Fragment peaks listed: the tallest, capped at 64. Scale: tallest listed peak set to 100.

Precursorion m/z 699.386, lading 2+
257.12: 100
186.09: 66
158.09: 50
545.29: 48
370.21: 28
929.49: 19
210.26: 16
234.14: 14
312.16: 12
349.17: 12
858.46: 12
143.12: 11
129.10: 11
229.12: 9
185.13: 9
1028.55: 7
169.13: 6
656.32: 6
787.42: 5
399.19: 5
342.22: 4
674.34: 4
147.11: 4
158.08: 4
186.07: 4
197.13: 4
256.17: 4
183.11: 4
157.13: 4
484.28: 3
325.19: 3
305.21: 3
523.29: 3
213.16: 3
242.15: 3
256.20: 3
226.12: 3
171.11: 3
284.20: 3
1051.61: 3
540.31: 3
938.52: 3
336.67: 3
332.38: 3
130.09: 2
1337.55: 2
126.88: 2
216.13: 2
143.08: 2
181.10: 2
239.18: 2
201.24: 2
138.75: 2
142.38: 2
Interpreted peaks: 129.10 y1-H2O; 130.09 y1-NH3; 143.08 int(AA); 143.12 int(VA-CO); 147.11 y1; 157.13 int(AL-CO); 158.09 a2; 169.13 int(PV-CO); 171.11 int(VA); 185.13 int(AL); 186.09 b2; 197.13 int(PV); 213.16 int(LV); 216.13 y2-H2O; 234.14 y2; 242.15 int(VAA); 256.17 int(AAL); 257.12 b3; 284.20 int(ALV); 312.16 int(PVD); 342.22 a4; 349.17 y3; 370.21 b4; 399.19 int(PVDS); 540.31 b6; 545.29 y5; 656.32 y6-H2O; 674.34 y6; 787.42 y7; 858.46 y8; 929.49 y9; 1028.55 y10
Best match: (+57.02)-GAALVAALEPVDSK (favoured, 75%)
Measured neutral mass: 1396.757 Da

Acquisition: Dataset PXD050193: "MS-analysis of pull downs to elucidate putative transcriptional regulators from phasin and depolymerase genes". The specimen is from Cupriavidus necator H16. Recorded for this sample: strain: Re2058/pCB113 (derived from H16); material: promoter pull-down eluate from crude protein extract; medium: mineral salts medium with canola oil and urea; treatment: promoter DNA pull-down. The protease used was trypsin. Recorded on Q Exactive HF. Where isotope peaks gave a fragment's charge, it was converted to its singly charged m/z.